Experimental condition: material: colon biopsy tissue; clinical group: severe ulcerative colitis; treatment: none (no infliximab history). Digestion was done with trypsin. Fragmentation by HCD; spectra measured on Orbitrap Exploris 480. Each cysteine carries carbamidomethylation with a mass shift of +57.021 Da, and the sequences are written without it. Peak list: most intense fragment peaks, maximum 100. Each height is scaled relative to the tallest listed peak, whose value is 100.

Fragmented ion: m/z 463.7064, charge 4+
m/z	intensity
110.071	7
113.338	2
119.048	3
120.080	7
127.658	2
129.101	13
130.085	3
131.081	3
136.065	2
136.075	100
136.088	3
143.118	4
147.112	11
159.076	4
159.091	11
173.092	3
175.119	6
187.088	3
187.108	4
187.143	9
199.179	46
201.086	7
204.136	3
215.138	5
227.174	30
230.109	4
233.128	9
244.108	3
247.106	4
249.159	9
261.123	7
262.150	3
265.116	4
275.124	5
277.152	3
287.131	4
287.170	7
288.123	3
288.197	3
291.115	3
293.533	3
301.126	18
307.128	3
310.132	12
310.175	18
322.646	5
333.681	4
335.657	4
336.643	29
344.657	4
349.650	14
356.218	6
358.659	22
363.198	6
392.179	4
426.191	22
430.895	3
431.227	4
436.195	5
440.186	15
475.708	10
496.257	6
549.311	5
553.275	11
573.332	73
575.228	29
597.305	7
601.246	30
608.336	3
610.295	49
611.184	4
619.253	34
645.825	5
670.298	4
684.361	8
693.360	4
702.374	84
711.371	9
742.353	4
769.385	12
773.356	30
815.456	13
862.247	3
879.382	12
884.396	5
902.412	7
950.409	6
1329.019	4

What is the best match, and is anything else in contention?
HHEGGTPYAEYGGWYK
Est. probability: 99%

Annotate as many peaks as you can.
  147.112 y_1
  310.175 y_2
  496.257 y_3
  553.275 y_4
  610.295 y_5
  773.356 y_6
  902.412 y_7
  275.124 b_2
  619.253 b_6
  310.132 b_6^2
  358.659 b_7^2
  879.382 b_8
  440.186 b_8^2
  950.409 b_9
  475.708 b_9^2
  129.101 y_1-H2O
  130.085 y_1-NH3
  884.396 y_7-H2O
  601.246 b_6-H2O
  301.126 b_6-H2O^2
  349.650 b_7-H2O^2
  131.081 int(GT-CO)
  159.076 int(GT)
  173.092 int(AE-CO)
  201.086 int(AE)
  233.128 int(PY-CO)
  244.108 int(GW)
  261.123 int(PY)
  110.071 Imm-H
  136.075 Imm-Y
  159.091 Imm-W

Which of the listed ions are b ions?
b2, b6, b7, b8 and b9.